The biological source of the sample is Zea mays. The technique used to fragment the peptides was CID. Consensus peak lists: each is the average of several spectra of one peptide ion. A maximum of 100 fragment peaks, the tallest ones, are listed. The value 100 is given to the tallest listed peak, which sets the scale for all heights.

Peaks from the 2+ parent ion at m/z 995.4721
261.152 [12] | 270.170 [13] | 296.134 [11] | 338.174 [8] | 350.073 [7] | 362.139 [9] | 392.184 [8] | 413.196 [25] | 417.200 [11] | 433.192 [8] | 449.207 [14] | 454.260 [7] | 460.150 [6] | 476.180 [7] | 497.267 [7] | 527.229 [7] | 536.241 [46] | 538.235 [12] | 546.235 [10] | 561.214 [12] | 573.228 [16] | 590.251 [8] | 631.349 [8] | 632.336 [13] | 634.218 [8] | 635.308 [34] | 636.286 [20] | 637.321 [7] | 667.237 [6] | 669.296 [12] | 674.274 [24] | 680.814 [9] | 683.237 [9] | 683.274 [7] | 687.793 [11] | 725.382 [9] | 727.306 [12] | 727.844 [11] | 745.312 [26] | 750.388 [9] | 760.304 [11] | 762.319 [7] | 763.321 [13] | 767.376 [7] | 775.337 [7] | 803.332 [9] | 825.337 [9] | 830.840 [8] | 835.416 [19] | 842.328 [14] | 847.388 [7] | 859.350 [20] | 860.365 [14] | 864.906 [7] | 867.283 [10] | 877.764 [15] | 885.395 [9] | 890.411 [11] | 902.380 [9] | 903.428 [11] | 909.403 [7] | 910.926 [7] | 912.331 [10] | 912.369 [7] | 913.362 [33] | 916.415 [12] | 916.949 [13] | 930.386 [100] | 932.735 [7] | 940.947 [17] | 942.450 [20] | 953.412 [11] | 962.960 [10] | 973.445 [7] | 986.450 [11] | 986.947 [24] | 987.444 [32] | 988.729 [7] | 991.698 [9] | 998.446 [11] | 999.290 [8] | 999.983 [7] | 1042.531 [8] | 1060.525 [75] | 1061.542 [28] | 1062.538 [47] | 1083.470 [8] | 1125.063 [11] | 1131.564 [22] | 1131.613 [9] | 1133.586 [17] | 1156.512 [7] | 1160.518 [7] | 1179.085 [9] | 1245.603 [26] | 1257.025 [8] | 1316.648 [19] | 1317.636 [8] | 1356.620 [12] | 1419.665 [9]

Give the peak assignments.
261.152 [y2 +NK], 392.184 [y3 +M], 449.207 [y4 +G], 536.241 [y5 +S], 635.308 [y6 +V], 835.416 [y8 +SL], 1060.525 [y10 +PQ], 1131.564 [y11 +A], 1245.603 [y12 +N], 1316.648 [y13 +A], 903.428 [y17²⁺], 413.196 [b4], 573.228 [b5 +C[Carbamidomethyl]], 674.274 [b6 +T], 745.312 [b7 +A], 859.350 [b8 +N], 930.386 [b9 +A], 1042.531 [y10-H2O], 727.306 [b7-H2O], 842.328 [b8-NH3], 912.369 [b9-H2O], 913.362 [b9-NH3], 270.170 [a3], 902.380 [a9], 986.450 [parent-H2O²⁺], 986.947 [parent-NH3²⁺], 476.180 [internal-SIDC[Carbamidomethyl]], 860.365 [b8 M+1], 987.444 [parent-NH3²⁺ M+1], 1061.542 [y10 M+1], 1317.636 [y13 M+1]

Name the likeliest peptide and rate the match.
PSIDC[Carbamidomethyl]TANAPQSLVSGMNK
How sure: 99%

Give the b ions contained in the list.
b4, b5, b6, b7, b8 and b9.

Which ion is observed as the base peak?
m/z 930.386 corresponds to b9, i.e. the first 9 residues (PSIDCTANA), charge 1+.